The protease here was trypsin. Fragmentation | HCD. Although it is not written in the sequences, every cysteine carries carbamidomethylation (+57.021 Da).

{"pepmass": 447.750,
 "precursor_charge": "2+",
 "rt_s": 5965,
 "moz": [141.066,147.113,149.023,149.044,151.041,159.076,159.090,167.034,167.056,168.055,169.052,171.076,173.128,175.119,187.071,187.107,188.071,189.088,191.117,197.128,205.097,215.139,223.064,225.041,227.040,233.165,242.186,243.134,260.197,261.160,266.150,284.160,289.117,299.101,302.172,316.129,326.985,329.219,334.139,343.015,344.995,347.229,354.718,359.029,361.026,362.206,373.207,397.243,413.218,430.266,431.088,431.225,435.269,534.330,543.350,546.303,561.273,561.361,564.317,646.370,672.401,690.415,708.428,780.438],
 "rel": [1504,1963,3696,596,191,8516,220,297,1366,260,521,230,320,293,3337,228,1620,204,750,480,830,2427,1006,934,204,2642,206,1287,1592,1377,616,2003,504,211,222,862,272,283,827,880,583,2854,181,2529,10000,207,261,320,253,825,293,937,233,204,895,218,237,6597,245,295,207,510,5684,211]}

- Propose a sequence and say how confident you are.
  DAFLTSLK (prob. 99%)

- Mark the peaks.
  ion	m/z
y1	147.11
a2	159.08
TS-18 internal	171.08
b2	187.07
TS internal	189.09
LT-18 internal	197.13
LT internal	215.14
FL-28 internal	233.17
y2-18	242.19
y2	260.20
FL internal	261.16
LTS-18 internal	284.16
LTS internal	302.17
b3-18	316.13
y3-18	329.22
b3	334.14
y3	347.23
y6^2	354.72
FLT internal	362.21
y4-18	430.27
y5-18	543.35
y5	561.36
y6-18	690.42
y6	708.43

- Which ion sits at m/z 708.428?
  What appears at m/z 708.428 is y6, namely the last 6 residues (FLTSLK), charge 1+.

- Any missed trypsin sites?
  No site was missed.

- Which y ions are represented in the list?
  y1, y2, y3, y5 and y6.